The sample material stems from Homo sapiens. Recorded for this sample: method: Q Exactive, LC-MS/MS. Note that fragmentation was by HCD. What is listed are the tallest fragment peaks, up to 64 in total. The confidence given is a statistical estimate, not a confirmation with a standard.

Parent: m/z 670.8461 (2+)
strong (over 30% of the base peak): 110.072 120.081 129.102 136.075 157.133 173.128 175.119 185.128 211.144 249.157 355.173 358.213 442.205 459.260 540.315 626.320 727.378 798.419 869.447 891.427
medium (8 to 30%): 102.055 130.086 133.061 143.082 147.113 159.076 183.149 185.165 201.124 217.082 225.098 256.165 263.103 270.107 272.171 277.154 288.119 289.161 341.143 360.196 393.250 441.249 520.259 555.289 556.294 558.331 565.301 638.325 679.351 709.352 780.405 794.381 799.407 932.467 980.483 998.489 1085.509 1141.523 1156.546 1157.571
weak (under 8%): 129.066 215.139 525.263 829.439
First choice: LAASEAATAISHQA
Confidence: 99%
Modifications: none; Matched intensity: 33%; Bonds covered: 9 of 13; Protein: Short-chain specific acyl-CoA dehydrogenase, mitochondrial (ACADS, P16219); Organism: Homo sapiens; Observed mass: 1339.678 Da
Peak annotations: 185.128 (b2); 110.072 (immonium H); 157.133 (a2); 727.378 (y7); 442.205 (y4); 869.447 (y9); 355.173 (y3); 626.320 (y6); 256.165 (b3); 288.119 (int. ASE); 555.289 (y5); 102.055 (immonium E); 998.489 (y10); 270.107 (int. ASE-18); 980.483 (y10-18); 780.405 (y8-18); 525.263 (b6-18)